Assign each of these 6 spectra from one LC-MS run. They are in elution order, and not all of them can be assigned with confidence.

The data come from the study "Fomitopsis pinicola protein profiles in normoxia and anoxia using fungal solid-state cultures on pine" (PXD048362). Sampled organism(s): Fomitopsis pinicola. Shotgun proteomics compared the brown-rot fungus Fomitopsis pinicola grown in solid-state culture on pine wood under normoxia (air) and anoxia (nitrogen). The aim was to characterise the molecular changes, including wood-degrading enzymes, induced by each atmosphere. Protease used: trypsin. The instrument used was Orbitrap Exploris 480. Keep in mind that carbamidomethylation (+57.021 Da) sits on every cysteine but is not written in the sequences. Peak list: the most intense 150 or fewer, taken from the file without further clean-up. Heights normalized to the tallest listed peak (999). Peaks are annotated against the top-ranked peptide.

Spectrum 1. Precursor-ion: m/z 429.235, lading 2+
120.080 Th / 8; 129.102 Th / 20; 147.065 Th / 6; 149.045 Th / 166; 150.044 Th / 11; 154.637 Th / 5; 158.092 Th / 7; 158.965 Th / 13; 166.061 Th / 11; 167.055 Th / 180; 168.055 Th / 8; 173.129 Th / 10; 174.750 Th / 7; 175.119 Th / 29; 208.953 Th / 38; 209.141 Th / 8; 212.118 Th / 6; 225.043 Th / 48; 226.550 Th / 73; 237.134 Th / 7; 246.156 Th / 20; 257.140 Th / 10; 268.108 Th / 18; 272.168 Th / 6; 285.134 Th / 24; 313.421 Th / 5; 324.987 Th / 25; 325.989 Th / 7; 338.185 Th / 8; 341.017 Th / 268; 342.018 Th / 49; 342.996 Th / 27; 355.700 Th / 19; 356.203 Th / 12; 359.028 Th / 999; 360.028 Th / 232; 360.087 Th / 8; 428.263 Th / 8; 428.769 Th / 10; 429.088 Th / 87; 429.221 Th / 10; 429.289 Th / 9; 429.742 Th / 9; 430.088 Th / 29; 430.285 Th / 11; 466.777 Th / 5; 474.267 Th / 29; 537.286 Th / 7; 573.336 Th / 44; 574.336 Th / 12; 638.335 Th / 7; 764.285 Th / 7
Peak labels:
y1 175.119
y2 246.156
y4 474.267
y5 573.336
y6++ 355.700
b2 285.134
y1-NH3 158.092
a2 257.140
Imm-F 120.080
y6++ isotope 356.203
y5 isotope 574.336
Matches:
  FHVVEAR - 0.90

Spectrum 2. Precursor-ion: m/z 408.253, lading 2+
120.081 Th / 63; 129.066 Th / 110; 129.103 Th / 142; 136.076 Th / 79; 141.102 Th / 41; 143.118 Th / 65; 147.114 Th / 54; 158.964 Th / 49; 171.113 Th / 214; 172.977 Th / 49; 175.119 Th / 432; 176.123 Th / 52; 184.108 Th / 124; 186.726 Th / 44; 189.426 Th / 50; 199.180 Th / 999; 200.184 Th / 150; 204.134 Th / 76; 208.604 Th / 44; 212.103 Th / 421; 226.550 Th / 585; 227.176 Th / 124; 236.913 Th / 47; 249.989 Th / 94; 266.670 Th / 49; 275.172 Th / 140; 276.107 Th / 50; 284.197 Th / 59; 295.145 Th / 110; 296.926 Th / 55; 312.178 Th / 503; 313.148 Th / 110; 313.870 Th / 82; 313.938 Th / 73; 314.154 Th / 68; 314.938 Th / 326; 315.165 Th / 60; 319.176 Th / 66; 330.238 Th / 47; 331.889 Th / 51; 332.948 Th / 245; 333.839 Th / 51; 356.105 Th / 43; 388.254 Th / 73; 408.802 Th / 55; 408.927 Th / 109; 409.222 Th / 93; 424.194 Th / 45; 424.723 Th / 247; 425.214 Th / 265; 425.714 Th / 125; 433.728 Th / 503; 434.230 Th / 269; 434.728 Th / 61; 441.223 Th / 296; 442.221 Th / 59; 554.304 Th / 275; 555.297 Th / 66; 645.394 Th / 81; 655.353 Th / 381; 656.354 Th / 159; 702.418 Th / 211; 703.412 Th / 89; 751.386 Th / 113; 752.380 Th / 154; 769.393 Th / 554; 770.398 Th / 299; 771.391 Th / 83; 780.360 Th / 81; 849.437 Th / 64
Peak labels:
y1 147.114
y2 204.134
y3 275.172
y4 388.254
y7 645.394
y8 702.418
b2 171.113
b4 315.165
y1-H2O 129.103
a2 143.118
Matches:
  LGGSIIAGK - 0.90
Probable second peptide in the scan: LIGAPNTLEHR (3+), giving y1 175.119, b2 227.176, b3 284.197, y2 312.178, y3 441.223, y4 554.304, y5 655.353, y6 769.393

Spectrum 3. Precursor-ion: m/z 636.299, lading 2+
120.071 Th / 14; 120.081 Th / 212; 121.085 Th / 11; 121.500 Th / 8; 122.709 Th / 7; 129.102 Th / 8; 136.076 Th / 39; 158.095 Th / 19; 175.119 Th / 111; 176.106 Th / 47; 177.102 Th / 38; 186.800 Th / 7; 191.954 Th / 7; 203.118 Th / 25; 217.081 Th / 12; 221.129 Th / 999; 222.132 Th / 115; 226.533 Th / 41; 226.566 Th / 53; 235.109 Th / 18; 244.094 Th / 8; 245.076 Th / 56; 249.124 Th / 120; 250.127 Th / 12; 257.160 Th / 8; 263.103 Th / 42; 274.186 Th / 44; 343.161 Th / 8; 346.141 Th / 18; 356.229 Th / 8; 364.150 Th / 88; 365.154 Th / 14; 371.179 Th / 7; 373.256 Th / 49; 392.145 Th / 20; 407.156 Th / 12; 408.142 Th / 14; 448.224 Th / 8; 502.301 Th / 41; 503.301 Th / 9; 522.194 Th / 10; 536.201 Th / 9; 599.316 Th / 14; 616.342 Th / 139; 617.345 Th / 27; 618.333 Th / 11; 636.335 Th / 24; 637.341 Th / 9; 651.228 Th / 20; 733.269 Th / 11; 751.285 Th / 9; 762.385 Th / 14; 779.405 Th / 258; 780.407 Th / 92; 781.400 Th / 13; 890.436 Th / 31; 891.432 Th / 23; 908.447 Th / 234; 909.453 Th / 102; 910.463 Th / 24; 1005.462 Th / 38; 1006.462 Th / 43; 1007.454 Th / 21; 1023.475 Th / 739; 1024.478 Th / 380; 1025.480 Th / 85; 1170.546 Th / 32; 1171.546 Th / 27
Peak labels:
y1 175.119
y2 274.186
y3 373.256
y4 502.301
y5 616.342
y6 779.405
y7 908.447
y8 1023.475
y9 1170.546
b2 249.124
b3 364.150
y2-NH3 257.160
y3-NH3 356.229
y5-NH3 599.316
y6-NH3 762.385
y7-H2O 890.436
y8-H2O 1005.462
b3-H2O 346.141
a2 221.129
int. DE-CO 217.081
int. FD-CO 235.109
int. NE 244.094
int. DE 245.076
int. FD 263.103
int. NEV 343.161
int. FDE 392.145
int. EYN 407.156
int. DEY 408.142
int. EYNE 536.201
Imm-F 120.081
Imm-Y 136.076
Imm-F isotope 121.085
a2 isotope 222.132
b2 isotope 250.127
b3 isotope 365.154
y4 isotope 503.301
y5 isotope 617.345
y6 isotope 780.407
y7-H2O isotope 891.432
y7 isotope 909.453
y7 2nd isotope 910.463
y8-H2O isotope 1006.462
y8 isotope 1024.478
y8 2nd isotope 1025.480
y9 isotope 1171.546
Matches:
  TFDEYNEVVR - 0.99

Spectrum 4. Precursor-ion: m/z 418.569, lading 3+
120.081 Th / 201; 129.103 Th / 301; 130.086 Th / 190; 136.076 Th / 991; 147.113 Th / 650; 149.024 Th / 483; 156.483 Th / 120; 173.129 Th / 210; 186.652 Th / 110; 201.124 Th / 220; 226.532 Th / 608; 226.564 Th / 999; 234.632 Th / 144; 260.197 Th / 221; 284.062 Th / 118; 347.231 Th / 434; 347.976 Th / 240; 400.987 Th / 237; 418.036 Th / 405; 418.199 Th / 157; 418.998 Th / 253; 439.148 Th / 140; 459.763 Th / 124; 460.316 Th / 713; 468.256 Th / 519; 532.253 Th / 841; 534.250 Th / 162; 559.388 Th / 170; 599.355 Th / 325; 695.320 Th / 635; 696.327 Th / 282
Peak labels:
y1 147.113
y2 260.197
y3 347.231
y4 460.316
y5 559.388
b4 532.253
b5 695.320
y1-H2O 129.103
y1-NH3 130.086
b4-CH4SO 468.256
int. LS-CO 173.129
int. LS 201.124
Imm-Y 136.076
b5 isotope 696.327
Matches:
  M[Oxidation]RLDYVLSLK - 0.99

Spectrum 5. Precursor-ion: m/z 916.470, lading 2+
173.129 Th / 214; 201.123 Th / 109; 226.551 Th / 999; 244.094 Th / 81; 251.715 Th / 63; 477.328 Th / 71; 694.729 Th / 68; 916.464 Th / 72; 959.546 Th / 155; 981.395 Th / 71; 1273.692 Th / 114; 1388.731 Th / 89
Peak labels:
y9 959.546
y12 1273.692
y13 1388.731
b2 201.123
a2 173.129
prec++ 916.464
Matches:
  SLNEDSNIDEVVASLVK - 0.90

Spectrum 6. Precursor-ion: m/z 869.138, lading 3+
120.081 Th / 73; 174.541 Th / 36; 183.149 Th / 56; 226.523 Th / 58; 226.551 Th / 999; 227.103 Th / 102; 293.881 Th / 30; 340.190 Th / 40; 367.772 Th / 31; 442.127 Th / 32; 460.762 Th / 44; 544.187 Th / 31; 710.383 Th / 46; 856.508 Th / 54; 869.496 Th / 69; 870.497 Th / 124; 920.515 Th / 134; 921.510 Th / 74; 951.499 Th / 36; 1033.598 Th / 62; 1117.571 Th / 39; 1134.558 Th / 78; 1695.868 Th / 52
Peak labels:
y6 710.383
y8 920.515
y8++ 460.762
y9 1033.598
b12 1134.558
int. PEI 340.190
Imm-F 120.081
Matches:
  IGGTFVQVGM[Oxidation]GAPEIVLPITTM[Oxidation]LTK - 0.60